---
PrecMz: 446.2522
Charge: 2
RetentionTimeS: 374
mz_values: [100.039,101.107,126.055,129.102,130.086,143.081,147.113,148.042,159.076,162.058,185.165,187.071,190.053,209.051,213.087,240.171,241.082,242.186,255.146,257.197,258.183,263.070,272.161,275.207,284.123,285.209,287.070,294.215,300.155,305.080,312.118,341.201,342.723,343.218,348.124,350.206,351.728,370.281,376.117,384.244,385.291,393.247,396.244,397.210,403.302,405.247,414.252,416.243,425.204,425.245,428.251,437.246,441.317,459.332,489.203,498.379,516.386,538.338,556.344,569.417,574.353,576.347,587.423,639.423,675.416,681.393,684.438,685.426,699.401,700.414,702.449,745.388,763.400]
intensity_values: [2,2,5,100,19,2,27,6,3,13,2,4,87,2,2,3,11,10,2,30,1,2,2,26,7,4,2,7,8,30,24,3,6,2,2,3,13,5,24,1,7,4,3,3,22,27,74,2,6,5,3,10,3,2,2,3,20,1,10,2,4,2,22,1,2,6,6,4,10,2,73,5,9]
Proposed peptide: (+42.01)-M(+15.99)DAIKKK (firm, 99%)
Modified residues: acetylation on the N-terminus and oxidation on M1
Theoretical neutral mass: 890.4895 Da
Mass error: +0.3 ppm
Intensity explained: 84%
Backbone bonds with an ion: 6 of 6
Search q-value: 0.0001
Marked peaks:
129.102	y1-H2O
190.053	b1
414.252	precursor-CH4SO^2+
702.449	y6
305.080	b2
257.197	y2-H2O
147.113	y1
275.207	y2
312.118	b3-CH4SO
376.117	b3
587.423	y5
403.302	y3
516.386	y4
130.086	y1-NH3
351.728	y6^2+
162.058	a1
241.082	b2-CH4SO
242.186	internal IK
437.246	precursor-H2O^2+
300.155	internal DAI
294.215	y5^2+
385.291	y3-H2O
684.438	y6-H2O
681.393	b6-CH4SO
342.723	y6-H2O^2+
425.204	b4-CH4SO
745.388	b6
370.281	internal IKK
685.426	y6-NH3
187.071	internal DA
441.317	internal AIKK
498.379	y4-H2O
428.251	internal DAIK
159.076	internal DA-CO
489.203	b4
348.124	a3
287.070	b2-H2O
101.107	imm K
343.218	y6-NH3^2+
258.183	y2-NH3

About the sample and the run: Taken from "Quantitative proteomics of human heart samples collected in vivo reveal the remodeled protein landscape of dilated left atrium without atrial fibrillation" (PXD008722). In terms of species, the sample is from Homo sapiens. Recorded for this sample: material: right atrium biopsy; clinical group: mitral valve regurgitation; fraction: 10. The digesting enzyme was trypsin. MS2 spectra: HCD, acquired on Q Exactive.